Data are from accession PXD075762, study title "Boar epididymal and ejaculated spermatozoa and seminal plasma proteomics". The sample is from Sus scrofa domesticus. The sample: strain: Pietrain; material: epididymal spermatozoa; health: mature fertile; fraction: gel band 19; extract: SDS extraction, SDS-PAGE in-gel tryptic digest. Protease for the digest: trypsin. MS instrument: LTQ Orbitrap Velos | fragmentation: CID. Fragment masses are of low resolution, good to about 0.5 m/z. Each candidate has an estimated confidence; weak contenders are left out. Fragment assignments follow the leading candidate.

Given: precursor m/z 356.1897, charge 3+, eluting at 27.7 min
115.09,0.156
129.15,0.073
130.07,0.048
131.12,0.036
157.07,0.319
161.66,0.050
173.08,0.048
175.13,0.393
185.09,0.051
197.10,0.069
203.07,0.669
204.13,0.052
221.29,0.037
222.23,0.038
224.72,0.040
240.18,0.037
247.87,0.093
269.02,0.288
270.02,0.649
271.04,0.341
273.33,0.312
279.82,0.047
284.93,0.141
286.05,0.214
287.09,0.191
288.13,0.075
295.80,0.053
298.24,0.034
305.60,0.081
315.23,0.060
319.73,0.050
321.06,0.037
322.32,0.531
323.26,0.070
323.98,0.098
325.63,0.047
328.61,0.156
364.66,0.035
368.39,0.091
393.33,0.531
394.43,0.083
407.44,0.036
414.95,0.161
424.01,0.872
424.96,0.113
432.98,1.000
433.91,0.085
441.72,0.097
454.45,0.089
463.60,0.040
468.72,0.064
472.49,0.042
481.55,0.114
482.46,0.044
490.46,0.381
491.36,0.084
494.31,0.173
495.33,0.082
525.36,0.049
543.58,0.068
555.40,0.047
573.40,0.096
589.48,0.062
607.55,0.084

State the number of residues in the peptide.
Its length is 9 residues.

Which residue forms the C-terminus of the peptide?
Arginine, symbol R.

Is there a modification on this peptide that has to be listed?
Modifications to report: none.

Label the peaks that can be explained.
* 157.07 = y1-H2O
* 175.13 = y1 or a2
* 185.09 = b2-H2O
* 203.07 = b2
* 247.87 = y4²⁺
* 322.32 = y2
* 368.39 = y6²⁺
* 393.33 = y3
* 394.43 = y3 isotope
* 432.98 = y7²⁺
* 490.46 = y8²⁺
* 494.31 = y4
* 573.40 = b5
* 607.55 = y5

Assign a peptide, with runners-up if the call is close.
SDEKLTAFR (prob. 99%)

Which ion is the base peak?
The signal at m/z 432.98 is annotated y7²⁺: the last 7 residues (EKLTAFR), charge 2+.